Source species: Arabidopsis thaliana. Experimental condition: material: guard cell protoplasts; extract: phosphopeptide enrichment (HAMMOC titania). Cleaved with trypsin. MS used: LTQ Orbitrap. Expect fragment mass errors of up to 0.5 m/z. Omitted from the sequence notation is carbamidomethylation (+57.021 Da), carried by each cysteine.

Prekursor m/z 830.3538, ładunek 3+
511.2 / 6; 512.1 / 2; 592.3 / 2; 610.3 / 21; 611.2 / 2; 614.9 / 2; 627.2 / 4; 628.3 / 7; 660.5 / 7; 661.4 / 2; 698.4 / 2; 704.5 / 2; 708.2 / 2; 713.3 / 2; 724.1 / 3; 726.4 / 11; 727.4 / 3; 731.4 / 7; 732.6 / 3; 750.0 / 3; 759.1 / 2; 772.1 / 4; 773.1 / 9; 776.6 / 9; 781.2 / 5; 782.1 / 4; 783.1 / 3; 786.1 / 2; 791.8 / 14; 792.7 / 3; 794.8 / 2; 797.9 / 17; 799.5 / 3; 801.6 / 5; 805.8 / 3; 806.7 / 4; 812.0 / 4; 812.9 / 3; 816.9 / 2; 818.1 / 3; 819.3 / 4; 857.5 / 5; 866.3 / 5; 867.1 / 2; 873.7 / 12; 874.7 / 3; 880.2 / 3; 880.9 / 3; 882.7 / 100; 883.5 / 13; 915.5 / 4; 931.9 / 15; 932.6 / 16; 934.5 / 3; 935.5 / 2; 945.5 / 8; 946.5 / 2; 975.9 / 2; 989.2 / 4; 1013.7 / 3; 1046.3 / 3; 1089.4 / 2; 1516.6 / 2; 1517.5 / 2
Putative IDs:
- GS[Phospho]SSDIVPDRS[Phospho]PADDVAPVTDTK: tentative
- GSS[Phospho]SDIVPDRS[Phospho]PADDVAPVTDTK: tentative
- GSSS[Phospho]DIVPDRS[Phospho]PADDVAPVTDTK: doubtful
These differ only in where the modification sits.
Neutral mass: 2488.040 Da
Explained peaks under the best match:
511.2 / 6 [none]; 512.1 / 2 [none]; 592.3 / 2 [none]; 610.3 / 21 [none]; 611.2 / 2 [none]; 614.9 / 2 [y12(2+)]; 627.2 / 4 [b6]; 628.3 / 7 [b7-H3PO4]; 660.5 / 7 [y6]; 661.4 / 2 [y6 M+1]; 698.4 / 2 [none]; 704.5 / 2 [none]; 708.2 / 2 [b7-H2O]; 713.3 / 2 [none]; 724.1 / 3 [b14-H3PO4(2+)]; 726.4 / 11 [b7]; 727.4 / 3 [none]; 731.4 / 7 [y7]; 732.6 / 3 [y7 M+1]; 750.0 / 3 [none]; 759.1 / 2 [none]; 772.1 / 4 [none]; 773.1 / 9 [b14(2+)]; 776.6 / 9 [y14(2+)]; 781.2 / 5 [b15-H3PO4(2+)]; 782.1 / 4 [none]; 783.1 / 3 [none]; 786.1 / 2 [none]; 791.8 / 14 [none]; 792.7 / 3 [none]; 794.8 / 2 [none]; 797.9 / 17 [precursor-H3PO4(3+)]; 799.5 / 3 [none]; 801.6 / 5 [none]; 805.8 / 3 [none]; 806.7 / 4 [none]; 812.0 / 4 [none]; 812.9 / 3 [none]; 816.9 / 2 [none]; 818.1 / 3 [none]; 819.3 / 4 [none]; 857.5 / 5 [none]; 866.3 / 5 [b17-H3PO4(2+)]; 867.1 / 2 [none]; 873.7 / 12 [y16-H2O(2+) or y16-NH3(2+)]; 874.7 / 3 [none]; 880.2 / 3 [none]; 880.9 / 3 [none]; 882.7 / 100 [y16(2+)]; 883.5 / 13 [none]; 915.5 / 4 [none]; 931.9 / 15 [y17(2+)]; 932.6 / 16 [none]; 934.5 / 3 [none]; 935.5 / 2 [none]; 945.5 / 8 [y9]; 946.5 / 2 [y9 M+1]; 975.9 / 2 [none]; 989.2 / 4 [none]; 1013.7 / 3 [b19(2+)]; 1046.3 / 3 [y19(2+)]; 1089.4 / 2 [none]; 1516.6 / 2 [none]; 1517.5 / 2 [none]